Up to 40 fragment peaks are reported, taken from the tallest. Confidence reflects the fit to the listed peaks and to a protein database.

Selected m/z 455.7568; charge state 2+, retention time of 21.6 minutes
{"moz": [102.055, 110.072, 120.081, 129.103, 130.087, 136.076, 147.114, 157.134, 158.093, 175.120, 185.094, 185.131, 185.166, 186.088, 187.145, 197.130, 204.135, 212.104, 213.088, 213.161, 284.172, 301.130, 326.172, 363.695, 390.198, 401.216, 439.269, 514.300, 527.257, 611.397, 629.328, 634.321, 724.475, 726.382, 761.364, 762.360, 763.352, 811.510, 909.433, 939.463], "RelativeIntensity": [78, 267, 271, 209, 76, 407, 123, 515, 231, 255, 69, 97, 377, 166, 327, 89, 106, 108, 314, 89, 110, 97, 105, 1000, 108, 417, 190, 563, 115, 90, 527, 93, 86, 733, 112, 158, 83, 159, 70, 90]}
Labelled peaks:
175.120  y1
401.216  y3
514.300  y4
629.328  y5
726.382  y6
363.695  y6^2
185.131  b2
158.093  y1-NH3
157.134  a2
185.094  internal-PD-CO
213.088  internal-PD
326.172  internal-IPD
102.055  immonium E
Proposed sequence: AIPDLPER
Confidence in the match: 99%
Monoisotopic mass: 909.4920 Da | Backbone bonds with an ion: 5 of 7 | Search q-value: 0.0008 | Order not fixed by the main ion series: A1-I2, P6-E7

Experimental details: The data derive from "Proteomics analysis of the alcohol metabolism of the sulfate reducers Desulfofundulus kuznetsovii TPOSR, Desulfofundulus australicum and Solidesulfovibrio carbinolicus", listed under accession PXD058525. Sample details: material: cells; genotype: wild type; treatment: electron donor: methanol; dose: 20 mM; medium: sulfate basal medium with cobalt and vitamin B12; time: mid-exponential phase. Protein digestion was performed with trypsin. Run on Orbitrap Exploris 480, fragmented with HCD.